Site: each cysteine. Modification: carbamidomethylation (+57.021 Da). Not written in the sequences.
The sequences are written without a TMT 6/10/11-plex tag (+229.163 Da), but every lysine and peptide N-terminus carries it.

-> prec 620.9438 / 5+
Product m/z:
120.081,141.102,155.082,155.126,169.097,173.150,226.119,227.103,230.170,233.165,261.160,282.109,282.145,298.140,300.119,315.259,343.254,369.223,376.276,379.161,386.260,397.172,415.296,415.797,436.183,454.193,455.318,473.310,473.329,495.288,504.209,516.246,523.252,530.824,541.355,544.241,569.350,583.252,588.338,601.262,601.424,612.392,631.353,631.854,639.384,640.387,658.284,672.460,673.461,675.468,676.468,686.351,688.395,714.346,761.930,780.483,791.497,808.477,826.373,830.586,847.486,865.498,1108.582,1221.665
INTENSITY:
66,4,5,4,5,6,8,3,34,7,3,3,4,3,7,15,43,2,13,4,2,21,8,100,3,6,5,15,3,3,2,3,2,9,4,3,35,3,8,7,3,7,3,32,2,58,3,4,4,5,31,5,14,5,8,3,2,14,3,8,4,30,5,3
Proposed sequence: IPEAPAGPPSDFGLFLSDDDPKK 99%
Modified residues: only the fixed ones | Molecular formula: C134[13C]12H225N28[15N]3O42 | Calculated monoisotopic mass: 3099.6737 Da | Error: +2.9 ppm | Bond coverage: 13 of 22 | Protein match: Talin-1 (TLN1, Q9Y490) | Protein positions: 36-58 | Taxon: Homo sapiens | Observed mass: 3099.683 Da
Assigned peaks: 120.081 -> imm(F), 141.102 -> int AP-CO, 155.082 -> int GP, 169.097 -> int AP, 226.119 -> int PAG, 227.103 -> int PE, 230.170 -> tag ion, 233.165 -> int LF-CO, 261.160 -> int LF, 282.109 -> int PSD-H2O, 282.145 -> int PPS, 298.140 -> int PEA, 300.119 -> int PSD, 315.259 -> a1, 343.254 -> b1, 376.276 -> y1, 397.172 -> int PPSD, 415.797 -> y3^2, 455.318 -> int PK, 473.310 -> y4^2, 504.209 -> int PSDFG, 523.252 -> int PEAPAG, 530.824 -> y5^2, 541.355 -> a3, 544.241 -> int PPSDF, 569.350 -> b3, 588.338 -> y6^2, 601.262 -> int PPSDFG, 612.392 -> a4, 631.854 -> y7^2, 640.387 -> b4, 688.395 -> y8^2, 761.930 -> y9^2, 780.483 -> a6, 808.477 -> b6, 830.586 -> y3, 847.486 -> b7-H2O, 865.498 -> b7

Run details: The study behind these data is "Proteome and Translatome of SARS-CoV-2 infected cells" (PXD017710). Organism(s): Homo sapiens. Experimental condition: run type: fraction series; material: cells; fraction: 5. Digestion enzyme: trypsin. MS2 spectra: HCD, acquired on Q Exactive HF.